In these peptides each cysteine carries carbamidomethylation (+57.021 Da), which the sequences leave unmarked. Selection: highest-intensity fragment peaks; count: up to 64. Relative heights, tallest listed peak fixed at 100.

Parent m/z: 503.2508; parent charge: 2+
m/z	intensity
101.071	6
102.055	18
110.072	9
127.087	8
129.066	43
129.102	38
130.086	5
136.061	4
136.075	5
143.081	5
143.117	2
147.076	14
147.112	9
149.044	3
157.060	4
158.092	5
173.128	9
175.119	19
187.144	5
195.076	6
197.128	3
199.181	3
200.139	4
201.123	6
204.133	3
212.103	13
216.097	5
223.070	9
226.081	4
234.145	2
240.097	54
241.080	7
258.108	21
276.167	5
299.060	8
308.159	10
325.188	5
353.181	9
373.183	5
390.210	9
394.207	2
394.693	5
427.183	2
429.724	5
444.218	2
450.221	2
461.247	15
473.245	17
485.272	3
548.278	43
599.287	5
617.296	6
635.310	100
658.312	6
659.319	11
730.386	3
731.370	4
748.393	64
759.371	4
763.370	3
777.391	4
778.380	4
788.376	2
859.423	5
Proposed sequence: EQLSSANTR (secure, 99%)
Modified residues: none
Molecular formula: C39H68N14O17
Theoretical neutral mass: 1004.4887 Da
Bonds covered: 7 of 8
Protein's organism: Homo sapiens
Neutral mass: 1004.487 Da
Interpreted peaks: [(101.071, "immonium Q"), (102.055, "a1"), (158.092, "y1-NH3"), (173.128, "int(LS-CO)"), (175.119, "y1"), (201.123, "int(LS)"), (216.097, "int(NT)"), (240.097, "b2-H2O"), (241.080, "b2-NH3"), (258.108, "b2"), (276.167, "y2"), (353.181, "b3-H2O"), (373.183, "y3-NH3"), (390.210, "y3"), (429.724, "y8-H2O++"), (444.218, "y4-NH3"), (461.247, "y4"), (548.278, "y5"), (617.296, "y6-H2O"), (635.310, "y6"), (730.386, "y7-H2O"), (731.370, "y7-NH3"), (748.393, "y7"), (859.423, "y8-NH3")]

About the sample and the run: Sample species: Homo sapiens. Sample conditions: run type: fraction series; strain: MHCC97H; material: cells; health: hepatocellular carcinoma; method: Q Exactive, data-dependent LC-MS/MS. How were the ions fragmented? By HCD.